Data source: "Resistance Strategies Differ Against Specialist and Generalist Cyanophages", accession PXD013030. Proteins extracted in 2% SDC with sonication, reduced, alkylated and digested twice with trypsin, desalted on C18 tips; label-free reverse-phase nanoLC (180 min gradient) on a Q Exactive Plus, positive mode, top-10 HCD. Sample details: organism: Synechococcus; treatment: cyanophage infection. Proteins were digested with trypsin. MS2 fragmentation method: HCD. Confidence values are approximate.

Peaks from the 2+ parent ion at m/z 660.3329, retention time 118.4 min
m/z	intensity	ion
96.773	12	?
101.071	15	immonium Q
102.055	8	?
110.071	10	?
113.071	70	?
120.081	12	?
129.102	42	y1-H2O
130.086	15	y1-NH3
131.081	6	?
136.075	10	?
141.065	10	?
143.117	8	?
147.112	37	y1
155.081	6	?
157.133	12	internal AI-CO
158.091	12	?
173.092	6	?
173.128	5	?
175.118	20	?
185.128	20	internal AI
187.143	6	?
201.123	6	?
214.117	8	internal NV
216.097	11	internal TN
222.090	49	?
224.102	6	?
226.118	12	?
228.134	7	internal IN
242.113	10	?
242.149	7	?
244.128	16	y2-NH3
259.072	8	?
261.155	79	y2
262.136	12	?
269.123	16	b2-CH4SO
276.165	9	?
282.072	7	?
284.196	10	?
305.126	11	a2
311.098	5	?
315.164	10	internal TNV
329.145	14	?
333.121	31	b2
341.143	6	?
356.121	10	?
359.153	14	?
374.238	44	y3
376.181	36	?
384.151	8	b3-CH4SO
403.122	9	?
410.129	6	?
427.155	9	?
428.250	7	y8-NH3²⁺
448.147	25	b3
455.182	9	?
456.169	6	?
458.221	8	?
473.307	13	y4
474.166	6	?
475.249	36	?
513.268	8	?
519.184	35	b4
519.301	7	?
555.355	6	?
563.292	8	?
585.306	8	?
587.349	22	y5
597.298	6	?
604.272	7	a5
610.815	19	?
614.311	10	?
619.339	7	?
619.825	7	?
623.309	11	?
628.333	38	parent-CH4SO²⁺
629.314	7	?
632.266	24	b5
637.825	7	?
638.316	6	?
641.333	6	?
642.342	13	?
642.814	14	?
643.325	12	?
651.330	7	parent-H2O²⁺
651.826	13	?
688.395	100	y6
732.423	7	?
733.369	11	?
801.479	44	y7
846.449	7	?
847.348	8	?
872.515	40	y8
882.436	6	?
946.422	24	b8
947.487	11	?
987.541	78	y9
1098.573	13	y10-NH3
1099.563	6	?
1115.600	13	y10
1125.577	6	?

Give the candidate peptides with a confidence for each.
(+57.02)-M(+15.99)QDAITNVINK, 90%